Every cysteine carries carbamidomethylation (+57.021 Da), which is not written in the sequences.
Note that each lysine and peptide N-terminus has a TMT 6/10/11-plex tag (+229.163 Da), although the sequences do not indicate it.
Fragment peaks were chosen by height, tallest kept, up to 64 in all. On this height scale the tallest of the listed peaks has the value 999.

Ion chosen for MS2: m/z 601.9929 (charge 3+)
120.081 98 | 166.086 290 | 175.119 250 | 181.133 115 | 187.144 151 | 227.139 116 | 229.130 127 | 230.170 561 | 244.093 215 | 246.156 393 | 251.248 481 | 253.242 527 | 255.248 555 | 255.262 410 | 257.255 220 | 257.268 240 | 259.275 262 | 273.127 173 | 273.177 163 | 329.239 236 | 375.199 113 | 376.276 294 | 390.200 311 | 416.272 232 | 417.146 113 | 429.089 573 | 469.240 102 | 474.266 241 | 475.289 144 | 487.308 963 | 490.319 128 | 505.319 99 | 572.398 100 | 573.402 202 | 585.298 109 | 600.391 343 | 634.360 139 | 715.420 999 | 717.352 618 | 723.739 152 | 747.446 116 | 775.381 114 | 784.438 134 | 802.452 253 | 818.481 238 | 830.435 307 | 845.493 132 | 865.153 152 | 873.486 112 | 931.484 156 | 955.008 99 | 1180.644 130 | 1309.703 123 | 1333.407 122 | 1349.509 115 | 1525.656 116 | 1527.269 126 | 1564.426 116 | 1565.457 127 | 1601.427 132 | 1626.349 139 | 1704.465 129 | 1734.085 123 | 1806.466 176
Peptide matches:
  VSALDSATLDQVEAR - very strong, 99%
Modified residues: only the fixed ones; Elemental formula: C73[13C]4H131N20[15N]O28; Theoretical neutral mass: 1802.9577 Da; Precursor mass error: -0.5 ppm; Intensity explained: 42%; Observed mass: 1802.957 Da
Labelled peaks: b5 715.420; b3 487.308; y6 717.352; whole tag 230.170; y2 246.156; b4 600.391; y7 830.435; b6 802.452; y1 175.119; y4 474.266; b1 329.239; b2 416.272; y8 931.484; b6-H2O 784.438; a7 845.493; y2-NH3 229.130; y3 375.199; b7 873.486; y5-NH3 585.298; a4 572.398

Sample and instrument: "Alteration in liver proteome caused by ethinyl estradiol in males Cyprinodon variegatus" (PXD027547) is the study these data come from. The specimen is from Cyprinodon variegatus. Digest: trypsin. Acquisition instrument: LTQ Orbitrap Elite.